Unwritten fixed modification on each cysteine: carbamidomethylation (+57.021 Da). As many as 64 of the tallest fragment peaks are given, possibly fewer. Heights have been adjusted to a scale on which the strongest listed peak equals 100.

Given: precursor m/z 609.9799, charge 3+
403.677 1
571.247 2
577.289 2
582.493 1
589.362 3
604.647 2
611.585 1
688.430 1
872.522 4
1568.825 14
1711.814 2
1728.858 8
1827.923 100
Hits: {"VCEITHESPSVK[+86.0368]SLR": "40%"}
Fragment ions:
403.677 1 unassigned
571.247 2 unassigned
577.289 2 unassigned
582.493 1 unassigned
589.362 3 y4
604.647 2 unassigned
611.585 1 unassigned
688.430 1 y5
872.522 4 y7
1568.825 14 y13
1711.814 2 y14-NH3
1728.858 8 y14
1827.923 100 precursor

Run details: Sample source (organism): Mus musculus. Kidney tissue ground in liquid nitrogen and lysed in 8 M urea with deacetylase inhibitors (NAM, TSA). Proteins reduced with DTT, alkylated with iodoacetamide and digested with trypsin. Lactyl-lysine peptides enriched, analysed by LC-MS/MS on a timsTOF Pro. The sample: material: kidney. The peptides come from proteins digested with trypsin. Measurements were performed with timsTOF Pro as the instrument. Processing: isotope clusters collapsed and converted to charge 1; other peaks left as measured.